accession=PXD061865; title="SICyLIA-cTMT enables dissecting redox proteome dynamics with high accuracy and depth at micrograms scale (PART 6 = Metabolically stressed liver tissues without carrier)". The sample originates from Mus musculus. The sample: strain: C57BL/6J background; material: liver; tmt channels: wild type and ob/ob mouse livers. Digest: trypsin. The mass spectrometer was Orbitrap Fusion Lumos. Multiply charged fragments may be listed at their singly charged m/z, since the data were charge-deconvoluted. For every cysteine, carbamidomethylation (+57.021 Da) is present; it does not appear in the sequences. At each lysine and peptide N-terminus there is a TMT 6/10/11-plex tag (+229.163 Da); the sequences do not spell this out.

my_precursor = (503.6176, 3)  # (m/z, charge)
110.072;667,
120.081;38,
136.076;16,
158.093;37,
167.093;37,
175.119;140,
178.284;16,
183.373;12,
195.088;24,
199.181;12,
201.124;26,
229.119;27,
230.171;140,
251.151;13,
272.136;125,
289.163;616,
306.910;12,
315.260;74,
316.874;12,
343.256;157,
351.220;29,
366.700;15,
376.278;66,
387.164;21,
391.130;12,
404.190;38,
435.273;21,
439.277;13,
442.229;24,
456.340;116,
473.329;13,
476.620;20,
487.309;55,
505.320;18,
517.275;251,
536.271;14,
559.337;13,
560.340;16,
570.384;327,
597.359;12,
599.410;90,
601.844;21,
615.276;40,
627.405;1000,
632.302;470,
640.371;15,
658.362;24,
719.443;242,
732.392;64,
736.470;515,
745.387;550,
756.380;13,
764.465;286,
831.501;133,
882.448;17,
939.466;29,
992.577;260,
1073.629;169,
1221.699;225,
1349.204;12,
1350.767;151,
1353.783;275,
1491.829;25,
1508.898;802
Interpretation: IINGHLDLDNR (near certain)
Formula: C62[13C]4H110N19[15N]O20 | Precursor mass error: -0.0 ppm | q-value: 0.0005 | Taxon: Mus musculus | Order taken from the database: none
Fragment ions: 175.119 y1; 289.163 y2; 404.190 y3; 517.275 y4; 632.302 y5; 745.387 y6; 882.448 y7; 939.466 y8; 343.256 b1; 456.340 b2; 570.384 b3; 627.405 b4; 764.465 b5; 439.277 b6++; 992.577 b7; 158.093 y1-NH3; 272.136 y2-NH3; 387.164 y3-NH3; 615.276 y5-NH3; 601.844 b9-H2O++; 315.260 a1; 599.410 a4; 736.470 a5; 167.093 internal-GH-CO; 195.088 internal-GH; 201.124 internal-LD-CO; 229.119 internal-LD; 251.151 internal-HL; 110.072 immonium H; 230.171 whole tag